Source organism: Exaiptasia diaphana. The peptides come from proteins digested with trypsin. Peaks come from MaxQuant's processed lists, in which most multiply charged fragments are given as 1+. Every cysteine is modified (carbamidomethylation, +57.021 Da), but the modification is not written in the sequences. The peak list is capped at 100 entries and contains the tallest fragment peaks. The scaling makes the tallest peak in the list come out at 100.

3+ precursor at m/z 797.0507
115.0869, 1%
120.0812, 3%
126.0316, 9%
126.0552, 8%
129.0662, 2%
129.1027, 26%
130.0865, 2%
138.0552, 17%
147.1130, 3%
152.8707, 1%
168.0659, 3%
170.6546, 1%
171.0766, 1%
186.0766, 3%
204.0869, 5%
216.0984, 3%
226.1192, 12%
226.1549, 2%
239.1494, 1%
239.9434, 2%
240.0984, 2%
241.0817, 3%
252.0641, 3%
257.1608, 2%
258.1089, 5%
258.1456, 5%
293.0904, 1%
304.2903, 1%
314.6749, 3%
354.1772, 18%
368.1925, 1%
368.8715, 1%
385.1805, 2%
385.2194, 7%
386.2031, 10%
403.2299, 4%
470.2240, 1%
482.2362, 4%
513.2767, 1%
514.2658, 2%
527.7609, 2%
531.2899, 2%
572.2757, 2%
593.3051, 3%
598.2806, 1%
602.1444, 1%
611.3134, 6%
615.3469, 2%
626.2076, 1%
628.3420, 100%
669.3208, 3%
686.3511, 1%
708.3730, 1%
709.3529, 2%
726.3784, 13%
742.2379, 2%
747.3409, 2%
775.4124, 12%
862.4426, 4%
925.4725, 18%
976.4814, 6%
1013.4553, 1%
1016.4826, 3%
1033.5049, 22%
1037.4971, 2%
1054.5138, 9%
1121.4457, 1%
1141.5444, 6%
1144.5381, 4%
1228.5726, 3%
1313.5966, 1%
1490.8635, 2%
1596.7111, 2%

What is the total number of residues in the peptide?
Residue count: 22.

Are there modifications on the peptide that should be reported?
No, nothing to report.

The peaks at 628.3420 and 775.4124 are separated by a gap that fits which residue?
The match is phenylalanine (F): gap 147.0704, residue mass 147.0684.

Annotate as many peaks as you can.
imm F (120.0812), y1-H2O (129.1027), y1-NH3 (130.0865), y1 (147.1130), int SQ (216.0984), int PQ (226.1192), b2 (226.1549), int QE-H2O (240.0984), y2-H2O (257.1608), int QE (258.1089), y2-NH3 (258.1456), y5 2+ (314.6749), int PQQ (354.1772), int QQQ (385.1805), y3-H2O (385.2194), y3-NH3 (386.2031), y3 (403.2299), int PPTSS (470.2240), int PQQQ (482.2362), y4-H2O (513.2767), y4-NH3 (514.2658), b10 2+ (527.7609), y4 (531.2899), y10-H2O 2+ (572.2757), int PPTSSQ (598.2806), y5-NH3 (611.3134), y5 (628.3420), b7-H2O (708.3730), b7-NH3 (709.3529), b7 (726.3784), y6 (775.4124), y7 (862.4426), b9 (925.4725), y8 (976.4814), y9-NH3 (1016.4826), y9 (1033.5049), b10-NH3 (1037.4971), b10 (1054.5138), b11 (1141.5444), y10-NH3 (1144.5381), b12 (1228.5726), b16-H2O (1596.7111)

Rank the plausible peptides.
KPPTSSQAQESSQGNSFPQQQK
Confidence: 99%